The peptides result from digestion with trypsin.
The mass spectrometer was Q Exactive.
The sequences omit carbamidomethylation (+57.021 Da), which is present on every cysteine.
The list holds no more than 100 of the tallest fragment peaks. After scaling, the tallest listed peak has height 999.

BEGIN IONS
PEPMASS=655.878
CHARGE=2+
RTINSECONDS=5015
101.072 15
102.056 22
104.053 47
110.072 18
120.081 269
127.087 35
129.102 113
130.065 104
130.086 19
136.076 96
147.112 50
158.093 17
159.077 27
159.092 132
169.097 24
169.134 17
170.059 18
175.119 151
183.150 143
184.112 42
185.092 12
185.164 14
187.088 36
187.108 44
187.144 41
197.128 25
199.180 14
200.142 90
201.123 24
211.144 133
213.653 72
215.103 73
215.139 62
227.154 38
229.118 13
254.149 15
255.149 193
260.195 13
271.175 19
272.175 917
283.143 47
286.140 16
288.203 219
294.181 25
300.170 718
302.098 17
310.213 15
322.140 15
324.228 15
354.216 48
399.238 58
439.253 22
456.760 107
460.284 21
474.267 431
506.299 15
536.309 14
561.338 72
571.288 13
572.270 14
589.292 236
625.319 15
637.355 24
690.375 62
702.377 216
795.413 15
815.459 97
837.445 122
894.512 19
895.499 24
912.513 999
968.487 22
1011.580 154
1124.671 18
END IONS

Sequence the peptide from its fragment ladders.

Precursor neutral mass is 1309.741 Da (m/z 655.878, charge state 2+).

From a start of water plus a proton (19.018), the y ions read from the C-terminal end:
y1 175.119: +156.101 = R
y2 288.203: +113.084 = L/I
y? 474.267: +186.064 = a gap that may be W, or A + D, or E + G (this step gives no order)
y? 589.292: +115.025 = maybe D
y? 702.377: +113.085 = L/I
y? 815.459: +113.082 = L/I
y? 912.513: +97.054 = P
y? 1011.580: +99.067 = V
y? 1124.671: +113.091 = L/I
From the last y ion up to MH+: 186.08 = W

b ions, from the N-terminus, starting at a proton (1.007):
b2 300.170: +299.163 = a gap that may be L/I + W (this step gives no order)
b3 399.238: +99.068 = V
b? 894.512: +495.274 = a stretch that the mass alone does not identify
What is left from the last b ion to MH+ less water: 398.23 = a stretch that the mass alone does not identify

Between the cleavages of b 894.512 and y 474.267, by the precursor mass: 57.02 = G
Between the cleavages of b 894.512 and y 288.203, by the precursor mass: 129.04 = E

The steps fix WLVPLL<gap 115.025>GELR, where a mass stands for residues that they leave open. Mass does not tell L from I, so L stands for either.

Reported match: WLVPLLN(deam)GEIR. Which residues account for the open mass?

115.025: N(deam), 115.027 by calculation
The whole peptide comes to 1309.739 Da, against 1309.741 measured.

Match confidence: 0.99
Marked peaks: 175.119 y1 | 288.203 y2 | 474.267 y4 | 589.292 y5 | 702.377 y6 | 815.459 y7 | 912.513 y8 | 456.760 y8^2 | 1011.580 y9 | 506.299 y9^2 | 1124.671 y10 | 300.170 b2 | 399.238 b3 | 894.512 b8 | 158.093 y1-17 | 271.175 y2-17 | 571.288 y5-18 | 572.270 y5-17 | 272.175 a2 | 169.134 int VP-28 | 183.150 int PL-28 | 197.128 int VP | 201.123 int LN(deam)-28 | 211.144 int PL | 229.118 int LN(deam) | 286.140 int LN(deam)G | 302.098 int N(deam)GE | 310.213 int LVP | 324.228 int PLL | 439.253 int PLLN(deam) | 625.319 int PLLN(deam)GE | 102.056 imm E | 159.092 imm W